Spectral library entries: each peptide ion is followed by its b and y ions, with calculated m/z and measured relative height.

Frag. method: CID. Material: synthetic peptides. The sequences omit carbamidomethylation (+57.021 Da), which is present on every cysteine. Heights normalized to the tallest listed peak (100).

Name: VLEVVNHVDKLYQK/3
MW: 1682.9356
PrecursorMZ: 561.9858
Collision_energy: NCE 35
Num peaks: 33
213.160 33 b2
275.171 1 y2
276.163 1 y4(2+)
340.211 3 y5(2+)
342.202 12 b3
396.224 1 b7(2+)
397.724 1 y6(2+)
438.235 2 y3
441.271 7 b4
447.258 2 y7(2+)
503.272 1 b9(2+)
515.788 4 y8(2+)
540.339 3 b5
551.319 3 y4
567.319 1 b10(2+)
622.343 39 y10(2+)
654.382 1 b6
671.878 62 y11(2+)
679.414 7 y5
705.393 1 b12(2+)
769.422 3 b13(2+)
791.441 1 b7
792.941 100 y13(2+)
794.441 8 y6
890.509 1 b8
893.509 1 y7
1005.536 2 b9
1030.568 1 y8
1133.631 1 b10
1144.611 1 y9
1243.679 1 y10
1246.715 1 b11
1409.779 1 b12

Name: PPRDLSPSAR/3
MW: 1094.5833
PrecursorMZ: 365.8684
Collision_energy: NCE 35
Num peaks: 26
167.098 1 y3(2+)
175.119 2 y1
176.111 1 b3(2+)
195.113 1 b2
215.624 29 y4(2+)
233.624 19 b4(2+)
246.156 2 y2
259.140 2 y5(2+)
290.166 6 b5(2+)
315.682 1 y6(2+)
333.682 54 b6(2+)
351.214 1 b3
373.196 1 y7(2+)
382.208 1 b7(2+)
425.725 1 b8(2+)
430.241 50 y4
451.246 2 y8(2+)
461.243 1 b9(2+)
466.241 3 b4
499.773 100 y9(2+)
517.273 3 y5
579.325 3 b5
630.357 5 y6
666.357 5 b6
745.384 1 y7
850.442 1 b8

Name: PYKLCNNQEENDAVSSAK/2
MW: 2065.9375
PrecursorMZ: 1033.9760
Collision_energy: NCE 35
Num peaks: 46
305.182 4 y3
389.218 13 b3
392.214 39 y4
491.282 13 y5
502.302 24 b4
525.241 1 y10(2+)
562.320 48 y6
574.264 1 b9(2+)
589.270 1 y11(2+)
638.785 1 b10(2+)
646.292 2 y12(2+)
662.333 11 b5
677.346 15 y7
703.313 1 y13(2+)
753.320 3 b12(2+)
776.376 16 b6
783.328 2 y14(2+)
788.838 5 b13(2+)
791.389 32 y8
838.373 4 b14(2+)
839.870 3 y15(2+)
881.889 3 b15(2+)
890.419 16 b7
903.918 100 y16(2+)
920.432 34 y9
925.405 3 b16(2+)
960.923 3 b17(2+)
985.450 26 y17(2+)
1018.477 19 b8
1049.475 27 y10
1147.520 21 b9
1177.533 16 y11
1276.563 20 b10
1291.576 32 y12
1390.606 12 b11
1405.619 37 y13
1505.633 45 b12
1565.650 60 y14
1576.670 13 b13
1675.738 46 b14
1678.734 46 y15
1762.770 9 b15
1806.829 1 y16
1849.802 2 b16
1920.839 1 b17
1969.892 1 y17

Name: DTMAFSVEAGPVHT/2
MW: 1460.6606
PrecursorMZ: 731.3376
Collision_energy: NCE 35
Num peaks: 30
217.082 1 b2
257.124 10 y2
348.122 6 b3
356.193 1 y3
405.211 2 y8(2+)
419.159 12 b4
453.246 94 y4
510.267 71 y5
522.261 1 y10(2+)
557.780 2 y11(2+)
566.228 19 b5
581.304 42 y6
623.300 13 y12(2+)
653.260 16 b6
671.808 41 b13(2+)
673.824 8 y13(2+)
710.347 59 y7
752.328 9 b7
809.415 23 y8
881.371 24 b8
896.447 50 y9
952.408 45 b9
1009.430 100 b10
1043.516 33 y10
1106.482 1 b11
1114.553 10 y11
1205.551 7 b12
1245.593 1 y12
1342.610 1 b13
1346.641 1 y13

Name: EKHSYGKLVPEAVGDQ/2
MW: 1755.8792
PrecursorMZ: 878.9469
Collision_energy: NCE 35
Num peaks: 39
258.145 1 b2
262.103 1 y2
319.125 1 y3
395.204 1 b3
418.193 5 y4
472.253 1 b8(2+)
482.236 1 b4
489.230 4 y5
528.290 1 y10(2+)
570.314 4 b10(2+)
618.273 1 y6
634.835 1 b11(2+)
638.333 1 y12(2+)
645.299 2 b5
670.354 5 b12(2+)
681.849 1 y13(2+)
702.321 2 b6
715.326 100 y7
719.888 30 b13(2+)
748.399 6 b14(2+)
750.378 27 y14(2+)
805.912 67 b15(2+)
814.394 17 y8
814.426 17 y15(2+)
830.416 5 b7
927.478 3 y9
943.500 6 b8
1042.568 82 b9
1055.573 2 y10
1112.595 5 y11
1139.621 1 b10
1268.663 5 b11
1275.658 2 y12
1339.700 5 b12
1362.690 6 y13
1438.769 3 b13
1495.790 1 b14
1499.749 3 y14
1610.817 1 b15

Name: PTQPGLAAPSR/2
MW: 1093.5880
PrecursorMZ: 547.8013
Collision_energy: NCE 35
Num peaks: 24
175.119 1 y1
199.108 3 b2
262.151 1 y2
307.685 1 y6(2+)
327.166 17 b3
336.195 1 y7(2+)
359.204 11 y3
384.722 3 y8(2+)
424.219 2 b4
430.241 13 y4
448.751 9 y9(2+)
481.241 1 b5
499.275 1 y10(2+)
501.278 14 y5
594.325 6 b6
614.362 3 y6
665.362 4 b7
671.383 4 y7
736.399 5 b8
768.436 100 y8
833.452 1 b9
896.495 8 y9
920.484 1 b10
997.543 2 y10

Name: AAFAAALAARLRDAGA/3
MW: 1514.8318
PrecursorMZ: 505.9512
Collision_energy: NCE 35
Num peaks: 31
143.081 1 b2
218.114 1 y3
245.124 2 y5(2+)
290.150 3 b3
333.140 2 y4
361.187 3 b4
415.236 1 y8(2+)
432.224 3 b5
450.754 3 y9(2+)
457.764 1 b10(2+)
489.242 3 y5
503.261 1 b6
514.306 1 b11(2+)
542.815 11 y11(2+)
578.333 15 y12(2+)
592.357 1 b12(2+)
602.326 1 y6
613.852 27 y13(2+)
616.345 1 b7
649.870 5 b13(2+)
685.389 1 b14(2+)
687.382 100 b8
687.386 100 y14(2+)
713.899 39 b15(2+)
722.905 4 y15(2+)
758.420 1 b9
758.427 1 y7
829.464 1 y8
900.501 1 y9
914.521 1 b10
1027.605 1 b11

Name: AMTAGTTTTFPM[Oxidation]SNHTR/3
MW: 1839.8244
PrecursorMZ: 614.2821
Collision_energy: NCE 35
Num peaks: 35
175.119 1 y1
203.085 5 b2
207.116 1 y3(2+)
264.138 1 y4(2+)
276.167 2 y2
304.133 5 b3
307.654 1 y5(2+)
375.170 3 b4
381.172 1 y6(2+)
413.226 2 y3
429.698 9 y7(2+)
432.191 1 b5
503.232 3 y8(2+)
527.268 3 y4
533.239 5 b6
553.756 4 y9(2+)
604.280 11 y10(2+)
614.300 1 y5
634.286 1 b7
654.804 16 y11(2+)
705.328 17 y12(2+)
733.838 68 y13(2+)
735.334 19 b8
761.336 3 y6
769.357 30 y14(2+)
819.881 100 y15(2+)
833.864 1 b16(2+)
836.382 1 b9
858.389 5 y7
885.401 1 y16(2+)
983.450 1 b10
1005.457 1 y8
1080.503 1 b11
1106.505 1 y9
1207.552 1 y10

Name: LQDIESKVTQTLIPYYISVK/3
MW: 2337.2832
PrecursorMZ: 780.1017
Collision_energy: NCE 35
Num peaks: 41
242.150 3 b2
305.184 1 y5(2+)
333.213 4 y3
357.177 5 b3
435.242 8 y7(2+)
446.297 3 y4
457.253 2 b8(2+)
470.261 8 b4
548.326 4 y9(2+)
598.850 6 y10(2+)
599.304 11 b5
609.361 7 y5
622.330 18 b11(2+)
678.872 43 b12(2+)
686.336 12 b6
713.403 13 y12(2+)
735.414 67 b13(2+)
772.424 14 y6
783.940 1 b14(2+)
814.430 6 b7
865.472 3 b15(2+)
869.477 100 y7
870.501 48 y15(2+)
913.499 8 b8
935.022 13 y16(2+)
947.004 45 b16(2+)
982.561 46 y8
991.564 10 y17(2+)
1014.547 5 b9
1047.062 10 b18(2+)
1049.078 25 y18(2+)
1095.645 10 y9
1142.605 3 b10
1196.693 25 y10
1243.653 3 b11
1324.751 1 y11
1356.737 9 b12
1425.799 1 y12
1469.821 3 b13
1524.867 1 y13
1869.037 1 y16